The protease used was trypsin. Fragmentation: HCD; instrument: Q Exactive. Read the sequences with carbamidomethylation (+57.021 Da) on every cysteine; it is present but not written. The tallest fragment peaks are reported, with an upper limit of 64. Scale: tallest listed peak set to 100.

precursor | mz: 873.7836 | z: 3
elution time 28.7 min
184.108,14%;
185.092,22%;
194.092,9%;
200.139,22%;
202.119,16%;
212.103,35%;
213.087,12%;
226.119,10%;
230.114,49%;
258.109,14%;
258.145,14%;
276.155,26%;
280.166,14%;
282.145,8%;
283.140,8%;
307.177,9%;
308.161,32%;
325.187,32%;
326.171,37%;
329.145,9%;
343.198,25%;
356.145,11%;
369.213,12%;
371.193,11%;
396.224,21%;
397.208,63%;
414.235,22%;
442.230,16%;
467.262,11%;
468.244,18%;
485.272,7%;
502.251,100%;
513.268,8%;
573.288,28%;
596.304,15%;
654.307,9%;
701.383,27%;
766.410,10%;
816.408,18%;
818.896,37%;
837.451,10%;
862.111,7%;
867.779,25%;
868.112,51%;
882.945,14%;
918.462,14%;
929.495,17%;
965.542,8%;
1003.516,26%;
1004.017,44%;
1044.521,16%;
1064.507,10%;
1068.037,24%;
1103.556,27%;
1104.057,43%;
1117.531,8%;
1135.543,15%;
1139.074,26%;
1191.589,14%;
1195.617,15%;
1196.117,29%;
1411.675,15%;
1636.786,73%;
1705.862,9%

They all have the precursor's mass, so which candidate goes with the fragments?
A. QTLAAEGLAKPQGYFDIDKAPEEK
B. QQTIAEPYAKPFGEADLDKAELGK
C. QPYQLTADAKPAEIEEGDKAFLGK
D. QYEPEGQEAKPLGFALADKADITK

A, that is, QTLAAEGLAKPQGYFDIDKAPEEK.

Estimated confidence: confident, 99%
Fragment matches:
200.14	int AK
202.12	a(2)
212.10	b(2)-H2O
213.09	b(2)-NH3
226.12	int PQ
230.11	b(2)
258.11	int AEG
258.15	y(2)-H2O
276.16	y(2)
283.14	int PQG
325.19	b(3)-H2O
326.17	b(3)-NH3
329.15	int AAEG
343.20	b(3)
356.15	int PEE
371.19	int AEGL
396.22	b(4)-H2O
397.21	b(4)-NH3
414.24	b(4)
467.26	b(5)-H2O
468.24	b(5)-NH3
485.27	b(5)
502.25	y(4)
573.29	y(5)
596.30	y(10)++
654.31	b(7)-NH3
701.38	y(6)
766.41	b(8)-H2O
816.41	y(7)
818.90	y(14)++
837.45	b(9)-H2O
867.78	p-H2O+++
868.11	p-NH3+++
882.95	y(15)++
918.46	y(16)++
929.50	y(8)
965.54	b(10)-H2O
1003.52	y(18)++
1004.02	y(18)++ isotope
1044.52	y(9)
1068.04	y(19)++
1103.56	y(20)++
1104.06	y(20)++ isotope
1139.07	y(21)++
1191.59	y(10)
1195.62	y(22)++
1196.12	y(22)++ isotope
1411.68	y(12)
1636.79	y(14)